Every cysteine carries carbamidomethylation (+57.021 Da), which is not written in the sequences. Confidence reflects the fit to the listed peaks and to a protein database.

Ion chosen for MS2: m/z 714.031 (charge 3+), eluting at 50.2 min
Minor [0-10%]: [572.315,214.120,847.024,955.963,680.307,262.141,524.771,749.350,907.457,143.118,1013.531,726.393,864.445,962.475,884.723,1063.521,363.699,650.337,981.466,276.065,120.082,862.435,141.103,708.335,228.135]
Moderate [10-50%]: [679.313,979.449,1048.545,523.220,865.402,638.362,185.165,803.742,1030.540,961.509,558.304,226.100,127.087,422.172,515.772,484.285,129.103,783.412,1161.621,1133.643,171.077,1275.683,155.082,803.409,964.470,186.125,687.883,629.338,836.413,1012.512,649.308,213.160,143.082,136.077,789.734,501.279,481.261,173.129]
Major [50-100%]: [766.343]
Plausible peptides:
1) VLDRPGPPESINVSGVTCDK (99%)
Calculated mass: 2139.0630 Da
Protein's organism: Pogona vitticeps
Order not fixed by the main ion series: V1-L2, D3-R4, P5-G6, P7-E9, G15-V16, D19-K20
Labelled peaks: 766.343 (y7), 679.313 (y6), 979.449 (y9), 1048.545 (b10), 523.220 (y4), 865.402 (y8), 638.362 (b6), 185.165 (a2), 1030.540 (b10-18), 961.509 (b9), 127.087 (internal PG-28), 422.172 (y3), 515.772 (b10-18^2), 484.285 (b4), 129.103 (y1-18), 1161.621 (b11), 1275.683 (b12), 155.082 (internal PG), 964.470 (y18^2), 186.125 (internal NV-28), 687.883 (b13^2), 629.338 (b12-18^2), 213.160 (b2), 481.261 (b9^2), 572.315 (b11-18^2), 214.120 (internal NV), 955.963 (y18-17^2), 262.141 (y2), 524.771 (b10^2), 276.065 (internal CD), 228.135 (internal IN)

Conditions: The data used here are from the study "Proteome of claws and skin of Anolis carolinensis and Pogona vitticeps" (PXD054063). Organisms in this study: Anolis carolinensis and Pogona vitticeps. The sample: material: back skin. Enzymatic digestion was performed using trypsin. The spectra come from Orbitrap Exploris 480, and fragmentation was by HCD.